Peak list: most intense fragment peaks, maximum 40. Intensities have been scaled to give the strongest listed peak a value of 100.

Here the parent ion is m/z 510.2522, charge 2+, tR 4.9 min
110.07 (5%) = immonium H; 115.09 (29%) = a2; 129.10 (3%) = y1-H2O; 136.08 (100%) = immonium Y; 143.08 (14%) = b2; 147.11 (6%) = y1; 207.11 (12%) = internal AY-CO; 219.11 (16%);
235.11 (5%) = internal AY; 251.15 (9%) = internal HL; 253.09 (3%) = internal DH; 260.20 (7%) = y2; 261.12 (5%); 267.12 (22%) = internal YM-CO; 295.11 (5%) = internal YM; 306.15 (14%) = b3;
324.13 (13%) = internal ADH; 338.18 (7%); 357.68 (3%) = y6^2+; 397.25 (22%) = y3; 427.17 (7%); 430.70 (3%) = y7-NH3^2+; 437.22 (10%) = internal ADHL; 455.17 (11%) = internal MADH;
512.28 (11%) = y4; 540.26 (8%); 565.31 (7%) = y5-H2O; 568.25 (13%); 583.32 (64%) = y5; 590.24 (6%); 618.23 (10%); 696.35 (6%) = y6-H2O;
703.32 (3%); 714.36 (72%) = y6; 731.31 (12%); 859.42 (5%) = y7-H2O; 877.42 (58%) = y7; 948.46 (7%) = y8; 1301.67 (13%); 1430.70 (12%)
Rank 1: AAYMADHLK, probability 0.99
Mods: none | Chemical formula: C45H70N12O13S | Theoretical neutral mass: 1018.4906 Da | Backbone bonds with an ion: 8 of 8 | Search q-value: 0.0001 | Residues the ladder does not order: none

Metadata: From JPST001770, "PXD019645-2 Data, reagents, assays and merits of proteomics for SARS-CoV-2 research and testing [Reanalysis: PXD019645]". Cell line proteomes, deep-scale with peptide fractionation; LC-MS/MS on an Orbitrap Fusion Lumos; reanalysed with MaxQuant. Enzymatic digestion was performed using trypsin. Source instrument: Orbitrap Fusion Lumos.